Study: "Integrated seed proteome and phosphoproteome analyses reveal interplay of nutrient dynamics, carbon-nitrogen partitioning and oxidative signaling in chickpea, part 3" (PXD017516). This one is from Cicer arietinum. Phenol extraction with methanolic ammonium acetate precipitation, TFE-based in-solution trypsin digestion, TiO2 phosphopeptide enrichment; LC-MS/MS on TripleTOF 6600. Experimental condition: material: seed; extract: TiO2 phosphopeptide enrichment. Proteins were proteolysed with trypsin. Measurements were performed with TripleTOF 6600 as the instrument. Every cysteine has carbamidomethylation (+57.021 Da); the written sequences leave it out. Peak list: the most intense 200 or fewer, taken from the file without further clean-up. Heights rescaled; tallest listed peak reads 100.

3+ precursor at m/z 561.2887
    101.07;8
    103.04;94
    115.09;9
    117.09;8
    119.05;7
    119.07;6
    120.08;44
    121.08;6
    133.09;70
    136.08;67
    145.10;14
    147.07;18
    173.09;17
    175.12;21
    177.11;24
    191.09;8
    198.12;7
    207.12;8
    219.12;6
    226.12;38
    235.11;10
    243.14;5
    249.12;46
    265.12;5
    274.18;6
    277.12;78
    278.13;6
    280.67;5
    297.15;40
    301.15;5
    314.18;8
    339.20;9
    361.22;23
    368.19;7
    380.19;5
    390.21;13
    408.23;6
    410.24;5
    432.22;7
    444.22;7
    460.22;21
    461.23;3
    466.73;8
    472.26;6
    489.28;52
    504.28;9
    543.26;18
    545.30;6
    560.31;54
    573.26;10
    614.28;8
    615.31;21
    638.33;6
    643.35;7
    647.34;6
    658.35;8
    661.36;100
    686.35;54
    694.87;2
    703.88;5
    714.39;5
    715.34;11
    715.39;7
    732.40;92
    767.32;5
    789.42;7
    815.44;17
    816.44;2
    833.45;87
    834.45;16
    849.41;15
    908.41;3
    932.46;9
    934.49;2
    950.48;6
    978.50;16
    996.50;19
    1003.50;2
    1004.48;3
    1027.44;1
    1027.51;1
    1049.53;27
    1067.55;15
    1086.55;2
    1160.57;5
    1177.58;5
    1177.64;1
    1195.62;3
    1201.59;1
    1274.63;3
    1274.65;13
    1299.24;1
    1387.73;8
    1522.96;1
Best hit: FELPQAYTATAQSVR (confident, 99%)
Formula: C75H116N20O24 | Precursor mass error: -1.7 ppm | Cleavages seen: 13 of 14 | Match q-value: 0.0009 | Protein: Alpha-1,4 glucan phosphorylase (LOC101506144, A0A1S2XHJ1) | Measured neutral mass: 1680.844 Da
Explained peaks: y1 at 175.12 | y2 at 274.18 | y3 at 361.22 | y4 at 489.28 | y5(2+) at 280.67 | y6 at 661.36 | y7 at 732.40 | y8 at 833.45 | y9 at 996.50 | y10 at 1067.55 | y11 at 1195.62 | b2 at 277.12 | b3 at 390.21 | b5 at 615.31 | b6 at 686.35 | b7 at 849.41 | b8 at 950.48 | y4-17 at 472.26 | y6-18 at 643.35 | y7-18 at 714.39 | y8-18 at 815.44 | y8-18(2+) at 408.23 | y9-18 at 978.50 | y10-18 at 1049.53 | y11-18 at 1177.58 | y12-18 at 1274.65 | y12-17(2+) at 638.33 | y13-18 at 1387.73 | y13-17(2+) at 694.87 | b8-18 at 932.46 | b9-18 at 1003.50 | b9-17 at 1004.48 | a2 at 249.12 | a6 at 658.35 | int(TA-28) at 145.10 | int(TA) at 173.09 | int(PQ-28) at 198.12 | int(PQ) at 226.12 | int(YT) at 265.12 | int(PQA) at 297.15 | int(LPQ) at 339.20 | int(LPQA) at 410.24 | int(PQAY) at 460.22 | imm(F) at 120.08 | imm(Y) at 136.08 | imm(F) M+1 at 121.08 | int(PQAY) M+1 at 461.23 | y8-18 M+1 at 816.44 | y8 M+1 at 834.45